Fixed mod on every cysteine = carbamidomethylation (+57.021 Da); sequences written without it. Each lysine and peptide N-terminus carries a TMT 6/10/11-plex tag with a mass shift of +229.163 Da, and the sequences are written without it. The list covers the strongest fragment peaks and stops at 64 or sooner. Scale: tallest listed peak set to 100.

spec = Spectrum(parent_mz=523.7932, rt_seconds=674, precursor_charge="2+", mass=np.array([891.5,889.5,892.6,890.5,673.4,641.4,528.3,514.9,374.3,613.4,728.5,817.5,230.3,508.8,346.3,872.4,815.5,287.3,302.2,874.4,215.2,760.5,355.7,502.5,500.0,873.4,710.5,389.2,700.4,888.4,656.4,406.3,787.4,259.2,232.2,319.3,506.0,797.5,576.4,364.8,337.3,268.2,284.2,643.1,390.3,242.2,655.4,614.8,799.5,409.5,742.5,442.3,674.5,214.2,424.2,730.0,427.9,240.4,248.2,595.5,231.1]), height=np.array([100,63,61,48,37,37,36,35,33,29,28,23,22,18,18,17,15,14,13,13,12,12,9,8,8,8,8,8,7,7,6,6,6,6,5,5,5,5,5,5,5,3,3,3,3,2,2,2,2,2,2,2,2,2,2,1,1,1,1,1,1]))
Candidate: GSPGLSSGR (high)
Modified residues: only the fixed ones
Mass error: -0.1 ppm
Share of listed intensity explained: 49%
Bonds covered: 8 of 8
Observed mass: 1045.572 Da
Order taken from the database: none
Assignments: 215.2 = y2-NH3, 232.2 = y2, 259.2 = a1, 287.3 = b1, 302.2 = y3-NH3, 319.3 = y3, 337.3 = y7^2+, 346.3 = a2, 374.3 = b2, 389.2 = y4-NH3, 390.3 = y4-NH3 M+1, 406.3 = y4, 514.9 = p-H2O^2+, 528.3 = b4, 576.4 = y6, 613.4 = a5, 641.4 = b5, 655.4 = y7-H2O, 656.4 = y7-NH3, 673.4 = y7, 674.5 = y7 M+1, 710.5 = b6-H2O, 728.5 = b6, 742.5 = y8-H2O, 760.5 = y8, 797.5 = b7-H2O, 815.5 = b7, 872.4 = b8, 873.4 = b8 M+1

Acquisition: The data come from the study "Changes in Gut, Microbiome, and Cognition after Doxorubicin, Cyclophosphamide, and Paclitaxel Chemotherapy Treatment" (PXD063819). Derived from Mus musculus. Enzymatic digestion was performed using trypsin. Data were collected on Orbitrap Eclipse. Low-resolution MS/MS; allow 0.5 m/z on fragment masses.